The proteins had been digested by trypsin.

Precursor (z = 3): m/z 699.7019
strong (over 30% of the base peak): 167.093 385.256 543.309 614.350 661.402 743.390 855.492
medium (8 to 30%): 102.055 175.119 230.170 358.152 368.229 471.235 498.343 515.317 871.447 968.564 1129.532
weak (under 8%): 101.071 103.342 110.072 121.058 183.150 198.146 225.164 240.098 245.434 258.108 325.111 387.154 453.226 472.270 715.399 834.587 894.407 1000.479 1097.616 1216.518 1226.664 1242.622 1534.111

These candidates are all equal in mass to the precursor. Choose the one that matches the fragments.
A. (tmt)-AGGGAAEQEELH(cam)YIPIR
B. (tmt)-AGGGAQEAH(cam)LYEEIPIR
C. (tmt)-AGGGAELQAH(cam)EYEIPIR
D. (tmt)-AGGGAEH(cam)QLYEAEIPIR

Choice A ((tmt)-AGGGAAEQEELH(cam)YIPIR).

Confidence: highly likely, 90%
Ions assigned: Q immonium 101.071, E immonium 102.055, H immonium 110.072, y1 175.119, cleaved tag 230.170, internal EQ-H2O 240.098, internal EQ 258.108, internal H(cam)Y 358.152, y3-NH3 368.229, y3 385.256, internal EQE 387.154, internal LH(cam)Y 471.235, b4 472.270, y4 498.343, a5 515.317, b5 543.309, b6 614.350, y5 661.402, a7 715.399, b7 743.390, y6 855.492, b8 871.447, y7 968.564, b9 1000.479, y8 1097.616, b10 1129.532, y9 1226.664, b11 1242.622